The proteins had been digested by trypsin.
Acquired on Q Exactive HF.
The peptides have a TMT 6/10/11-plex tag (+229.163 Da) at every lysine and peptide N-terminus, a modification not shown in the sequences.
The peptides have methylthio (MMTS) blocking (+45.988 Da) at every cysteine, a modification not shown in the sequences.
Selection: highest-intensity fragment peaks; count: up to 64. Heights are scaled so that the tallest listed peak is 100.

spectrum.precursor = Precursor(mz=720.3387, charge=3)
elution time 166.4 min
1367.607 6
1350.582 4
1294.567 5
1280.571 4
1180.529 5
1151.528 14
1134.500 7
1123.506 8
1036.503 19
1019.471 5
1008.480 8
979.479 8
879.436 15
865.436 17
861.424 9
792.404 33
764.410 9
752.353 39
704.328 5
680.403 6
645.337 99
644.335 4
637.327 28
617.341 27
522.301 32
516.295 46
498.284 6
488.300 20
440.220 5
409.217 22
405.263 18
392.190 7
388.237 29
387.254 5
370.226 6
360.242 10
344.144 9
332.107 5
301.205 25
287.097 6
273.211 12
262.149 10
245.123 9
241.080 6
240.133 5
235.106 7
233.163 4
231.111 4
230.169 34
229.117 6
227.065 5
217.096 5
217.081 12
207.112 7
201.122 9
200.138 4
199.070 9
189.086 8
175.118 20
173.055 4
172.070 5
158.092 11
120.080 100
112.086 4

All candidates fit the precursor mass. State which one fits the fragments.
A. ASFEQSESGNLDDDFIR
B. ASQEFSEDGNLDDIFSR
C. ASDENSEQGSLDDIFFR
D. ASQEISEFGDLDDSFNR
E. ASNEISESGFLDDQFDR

B
Series b and y, matched ions: 9 for A, 22 for B, 3 for C, 5 for D and 3 for E.

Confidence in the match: almost certain, 99%
Peak labels: {"R-NH3 immonium": 112.086, "F immonium": 120.080, "y1-NH3": 158.092, "internal GN": 172.070, "internal DG": 173.055, "y1": 175.118, "internal SE-CO": 189.086, "internal SE-H2O": 199.070, "internal LD-CO": 201.122, "internal FS-CO": 207.112, "internal SE": 217.081, "internal FS-H2O": 217.096, "internal LD": 229.117, "cleaved tag": 230.169, "internal FS": 235.106, "y2-NH3": 245.123, "y2": 262.149, "a1": 273.211, "internal DGN": 287.097, "b1": 301.205, "internal SED": 332.107, "internal LDD": 344.144, "a2": 360.242, "b2-H2O": 370.226, "b2": 388.237, "y3-NH3": 392.190, "y3": 409.217, "a3": 488.300, "b3-H2O": 498.284, "b3": 516.295, "y4": 522.301, "a4": 617.341, "y5": 637.327, "b4": 645.337, "y6": 752.353, "a5": 764.410, "b5": 792.404, "b6-H2O": 861.424, "y7": 865.436, "b6": 879.436, "y8": 979.479, "b7": 1008.480, "y9-NH3": 1019.471, "y9": 1036.503, "b8": 1123.506, "y10-NH3": 1134.500, "y10": 1151.528, "b9": 1180.529, "y11": 1280.571, "b10": 1294.567, "y12-NH3": 1350.582, "y12": 1367.607}